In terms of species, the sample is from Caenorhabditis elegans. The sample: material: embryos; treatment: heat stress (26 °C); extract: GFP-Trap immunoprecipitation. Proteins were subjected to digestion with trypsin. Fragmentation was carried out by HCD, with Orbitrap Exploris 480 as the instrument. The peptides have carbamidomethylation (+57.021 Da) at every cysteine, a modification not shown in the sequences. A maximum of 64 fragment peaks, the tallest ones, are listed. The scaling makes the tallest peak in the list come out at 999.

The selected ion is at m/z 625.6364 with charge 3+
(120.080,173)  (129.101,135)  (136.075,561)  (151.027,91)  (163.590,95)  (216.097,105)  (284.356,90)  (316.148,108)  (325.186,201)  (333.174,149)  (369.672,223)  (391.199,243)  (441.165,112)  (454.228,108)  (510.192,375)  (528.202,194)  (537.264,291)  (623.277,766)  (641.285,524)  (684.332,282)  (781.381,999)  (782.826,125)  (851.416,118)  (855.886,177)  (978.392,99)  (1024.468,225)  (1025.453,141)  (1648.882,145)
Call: DTHSSIPLNEPFGFGEK (confidence 0.99)
PTMs: none
Chemical formula: C84H123N21O28
Precursor mass error: +1.5 ppm
Intensity explained: 79%
Taxon: Caenorhabditis elegans
Precursor neutral mass: 1873.887 Da
Assigned peaks: 781.381: y7, 623.277: b6-18, 641.285: b6, 510.192: b5-18, 537.264: y5, 684.332: y6, 391.199: y7(2+), 1024.468: y9, 369.672: b7(2+), 325.186: PLN internal, 528.202: b5, 855.886: b16-18(2+), 120.080: immonium F, 333.174: y3, 129.101: y1-18, 851.416: b8, 441.165: b4, 454.228: PLNE internal, 316.148: y3-17